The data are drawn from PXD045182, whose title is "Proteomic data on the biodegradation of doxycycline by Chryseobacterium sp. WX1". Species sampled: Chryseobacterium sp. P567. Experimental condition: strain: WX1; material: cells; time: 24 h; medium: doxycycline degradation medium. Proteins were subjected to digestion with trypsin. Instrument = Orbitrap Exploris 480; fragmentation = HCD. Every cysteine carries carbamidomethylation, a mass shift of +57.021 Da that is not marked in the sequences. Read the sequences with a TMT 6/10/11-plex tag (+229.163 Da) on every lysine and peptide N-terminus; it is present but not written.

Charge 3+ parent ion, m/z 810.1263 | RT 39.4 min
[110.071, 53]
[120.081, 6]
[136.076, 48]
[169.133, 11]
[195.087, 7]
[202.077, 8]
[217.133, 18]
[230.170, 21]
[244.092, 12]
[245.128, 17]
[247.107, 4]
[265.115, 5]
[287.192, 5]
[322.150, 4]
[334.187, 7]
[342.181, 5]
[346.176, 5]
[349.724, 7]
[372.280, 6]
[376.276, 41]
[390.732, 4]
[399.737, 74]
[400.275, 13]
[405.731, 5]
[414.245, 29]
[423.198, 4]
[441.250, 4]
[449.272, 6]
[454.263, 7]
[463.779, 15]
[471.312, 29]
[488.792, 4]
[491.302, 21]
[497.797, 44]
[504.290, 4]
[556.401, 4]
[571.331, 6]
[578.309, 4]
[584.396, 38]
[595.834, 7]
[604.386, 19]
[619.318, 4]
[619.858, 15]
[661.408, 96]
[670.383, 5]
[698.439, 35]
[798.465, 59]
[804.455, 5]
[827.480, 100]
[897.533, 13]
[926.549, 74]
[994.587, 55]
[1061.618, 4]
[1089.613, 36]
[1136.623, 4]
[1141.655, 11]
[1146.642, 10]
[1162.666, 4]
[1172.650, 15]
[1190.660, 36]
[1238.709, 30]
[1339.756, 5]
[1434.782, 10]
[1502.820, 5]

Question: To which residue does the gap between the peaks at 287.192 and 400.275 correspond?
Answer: Peak-to-peak difference 113.083; matches leucine or isoleucine (L/I), residue mass 113.084.

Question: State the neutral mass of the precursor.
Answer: With 1.00728 as the proton mass, (m/z − 1.00728) × 3 = 2427.357 Da.

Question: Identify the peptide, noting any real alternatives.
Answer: {"GIAINEVYTPFPVHGLDK": "99%"}

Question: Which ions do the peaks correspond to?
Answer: 110.071: H immonium | 120.081: F immonium | 136.076: Y immonium | 195.087: int HG | 217.133: int PF-28 | 230.170: cleaved tag | 244.092: int NE | 245.128: int PF | 287.192: b1 | 334.187: int PVH | 342.181: int PFP | 346.176: int TPF | 372.280: a2 | 376.276: y1 | 390.732: y5-18^2 | 399.737: y5^2 | 400.275: b2 | 423.198: int HGLD | 441.250: int PFPV | 449.272: y6^2 | 471.312: b3 | 488.792: y7-18^2 | 491.302: y2 | 497.797: y7^2 | 504.290: int PVHGL | 556.401: a4 | 571.331: y8^2 | 578.309: int PFPVH | 584.396: b4 | 604.386: y3 | 619.318: int PVHGLD | 619.858: y9^2 | 661.408: y4 | 670.383: y10^2 | 698.439: b5 | 798.465: y5 | 804.455: precursor-17^3 | 827.480: b6 | 897.533: y6 | 926.549: b7 | 994.587: y7 | 1061.618: a8 | 1089.613: b8 | 1141.655: y8 | 1162.666: a9 | 1172.650: b9-18 | 1190.660: b9 | 1238.709: y9 | 1339.756: y10 | 1434.782: b11 | 1502.820: y11